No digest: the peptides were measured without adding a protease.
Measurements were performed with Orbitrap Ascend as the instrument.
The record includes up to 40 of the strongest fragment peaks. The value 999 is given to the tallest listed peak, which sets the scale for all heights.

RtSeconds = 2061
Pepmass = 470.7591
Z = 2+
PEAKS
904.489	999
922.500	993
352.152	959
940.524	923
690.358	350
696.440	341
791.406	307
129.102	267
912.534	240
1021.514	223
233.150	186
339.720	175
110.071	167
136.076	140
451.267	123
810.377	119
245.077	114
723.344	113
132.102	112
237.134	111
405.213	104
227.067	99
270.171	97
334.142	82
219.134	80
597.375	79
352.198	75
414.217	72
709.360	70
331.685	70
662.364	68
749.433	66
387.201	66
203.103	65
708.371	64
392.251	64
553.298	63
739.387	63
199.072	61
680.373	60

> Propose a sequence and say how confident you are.
- EDVKVHTL (prob. 0.99)

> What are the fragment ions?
[(132.102, "y1"), (233.150, "y2"), (597.375, "y5"), (696.440, "y6"), (245.077, "b2"), (708.371, "b6"), (405.213, "b7²⁺"), (352.198, "y3-H2O"), (451.267, "y4-H2O"), (339.720, "y6-H2O²⁺"), (227.067, "b2-H2O"), (553.298, "b5-H2O"), (690.358, "b6-H2O"), (791.406, "b7-H2O"), (680.373, "a6"), (110.071, "imm. H")]

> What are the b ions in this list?
b2, b6 and b7.

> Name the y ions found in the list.
y1, y2, y5 and y6.